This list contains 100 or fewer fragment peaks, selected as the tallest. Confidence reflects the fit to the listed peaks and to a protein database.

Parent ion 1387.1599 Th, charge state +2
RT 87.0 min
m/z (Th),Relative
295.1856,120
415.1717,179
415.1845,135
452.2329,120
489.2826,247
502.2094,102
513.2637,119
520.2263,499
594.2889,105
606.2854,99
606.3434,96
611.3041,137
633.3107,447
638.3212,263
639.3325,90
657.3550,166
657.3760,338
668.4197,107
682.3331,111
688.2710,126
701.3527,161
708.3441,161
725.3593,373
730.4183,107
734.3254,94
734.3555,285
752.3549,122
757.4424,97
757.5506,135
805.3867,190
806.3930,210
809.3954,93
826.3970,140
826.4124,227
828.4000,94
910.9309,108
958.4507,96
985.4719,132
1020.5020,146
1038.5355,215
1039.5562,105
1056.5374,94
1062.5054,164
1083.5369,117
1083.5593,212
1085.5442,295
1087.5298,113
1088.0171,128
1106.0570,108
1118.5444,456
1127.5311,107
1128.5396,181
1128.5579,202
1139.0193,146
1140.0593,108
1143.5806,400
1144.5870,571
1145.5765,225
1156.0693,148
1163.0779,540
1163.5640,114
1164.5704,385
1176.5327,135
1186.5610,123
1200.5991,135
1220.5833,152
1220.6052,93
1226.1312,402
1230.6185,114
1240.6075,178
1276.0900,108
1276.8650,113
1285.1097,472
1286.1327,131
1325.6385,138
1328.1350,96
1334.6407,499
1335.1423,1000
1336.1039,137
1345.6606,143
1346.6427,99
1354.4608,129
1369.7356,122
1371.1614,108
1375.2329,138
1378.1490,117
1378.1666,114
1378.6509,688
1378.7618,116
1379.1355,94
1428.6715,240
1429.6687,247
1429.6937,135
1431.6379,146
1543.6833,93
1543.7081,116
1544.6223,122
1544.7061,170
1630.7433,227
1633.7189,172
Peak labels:
| m/z | ion |
|---|---|
| 520.2263 | y5 |
| 633.3107 | y6 +L |
| 734.3555 | y7 +T |
| 805.3867 | y8 +A |
| 1143.5806 | y11 +PQL |
| 1230.6185 | y12 +S |
| 1345.6606 | y13 +D |
| 452.2329 | b4 |
| 638.3212 | b6 +VS |
| 725.3593 | b7 +S |
| 826.4124 | b8 +T |
| 1083.5369 | b11 +GSI |
| 1428.6715 | b14 +DMV |
| 1543.7081 | b15 +D |
| 1630.7433 | b16 +S |
| 1020.5020 | b20++ |
| 1163.0779 | b23++ +TLA |
| 1220.5833 | b24++ +D |
| 1285.1097 | b25++ +E |
| 1334.6407 | b26++ +V |
| 502.2094 | y5-H2O |
| 708.3441 | b7-NH3 |
| 1062.5054 | b21-NH3++ |
| 1118.5444 | b22-H2O++ |
| 1276.0900 | b25-H2O++ |
| 1325.6385 | b26-H2O++ |
| 1378.1666 | parent-H2O++ |
| 1378.6509 | parent-NH3++ |
| 415.1845 | int. ADEV |
| 1335.1423 | b26++ iso1 |
| 1429.6687 | b14 iso1 |
| 1544.7061 | b15 iso1 |
Potential peptides:
- HLSNVSSTGSIDMVDSPQLATLADEVS | 0.99
Modified residues: none
Chemical formula: C115H189N31O46S
Calculated mass: 2772.3124 Da
Protein match: Microtubule-associated protein tau (MAPT, P10636)
Species: Homo sapiens
Observed mass: 2772.305 Da

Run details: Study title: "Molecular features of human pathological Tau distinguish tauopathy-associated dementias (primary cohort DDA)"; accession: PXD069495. The sample was taken from Homo sapiens. Protease used: trypsin. The instrument in this experiment was timsTOF Pro.